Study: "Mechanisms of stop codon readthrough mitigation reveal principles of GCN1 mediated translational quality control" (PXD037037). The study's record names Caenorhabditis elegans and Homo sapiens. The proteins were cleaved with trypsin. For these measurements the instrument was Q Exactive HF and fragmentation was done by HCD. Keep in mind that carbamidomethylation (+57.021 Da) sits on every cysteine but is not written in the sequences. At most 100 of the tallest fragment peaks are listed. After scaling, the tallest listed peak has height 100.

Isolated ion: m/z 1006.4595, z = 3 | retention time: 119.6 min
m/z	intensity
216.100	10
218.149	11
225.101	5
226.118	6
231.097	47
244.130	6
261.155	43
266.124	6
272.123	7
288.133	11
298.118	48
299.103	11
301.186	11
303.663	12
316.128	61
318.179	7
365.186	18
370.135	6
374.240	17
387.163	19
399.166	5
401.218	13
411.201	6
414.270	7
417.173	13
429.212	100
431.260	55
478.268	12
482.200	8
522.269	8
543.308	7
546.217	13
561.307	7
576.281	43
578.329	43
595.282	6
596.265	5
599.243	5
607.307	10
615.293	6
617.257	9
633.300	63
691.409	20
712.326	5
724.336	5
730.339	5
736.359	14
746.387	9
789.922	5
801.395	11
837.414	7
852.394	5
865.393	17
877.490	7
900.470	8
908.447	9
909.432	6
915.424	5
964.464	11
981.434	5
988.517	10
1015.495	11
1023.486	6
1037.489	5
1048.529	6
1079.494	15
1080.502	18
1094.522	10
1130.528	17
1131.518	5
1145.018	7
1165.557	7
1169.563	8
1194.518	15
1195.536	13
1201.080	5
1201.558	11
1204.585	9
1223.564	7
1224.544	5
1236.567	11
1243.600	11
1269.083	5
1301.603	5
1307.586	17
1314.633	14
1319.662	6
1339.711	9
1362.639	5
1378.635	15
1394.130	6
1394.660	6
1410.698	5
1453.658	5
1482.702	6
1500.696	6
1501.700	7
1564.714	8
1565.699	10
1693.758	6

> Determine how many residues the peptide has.
The peptide has 25 residues.

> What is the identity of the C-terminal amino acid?
Residue: lysine (K).

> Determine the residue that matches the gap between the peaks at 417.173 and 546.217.
Gap 129.044: glutamate (E), residue mass 129.043.

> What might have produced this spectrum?
TEWEALELTDHQWALDDVEEELM(ox)AK
Match confidence: 99%

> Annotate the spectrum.
218.149,y2
231.097,b2
301.186,y3-CH4SO
365.186,y3
387.163,internal-WEA
399.166,b3-H2O
414.270,y4-CH4SO
417.173,b3
478.268,y4
482.200,internal-TDHQ
546.217,b4
599.243,b5-H2O
607.307,y5
617.257,b5
712.326,b6-H2O
730.339,b6
736.359,y6
801.395,y7-CH4SO
865.393,y7
900.470,y8-CH4SO
915.424,y15(2+)
964.464,y8
1015.495,y9-CH4SO
1079.494,y9
1080.502,y9+i
1194.518,y10
1201.080,y20(2+)
1204.585,y21-CH4SO(2+)
1236.567,y21(2+)
1243.600,y11-CH4SO
1307.586,y11
1314.633,y12-CH4SO
1378.635,y12
1394.130,y23(2+)
1453.658,b12
1564.714,y13
1693.758,b14-NH3

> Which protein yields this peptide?
ER membrane protein complex subunit 3 (EMC3, Q9P0I2, Homo sapiens), residues 220 to 244.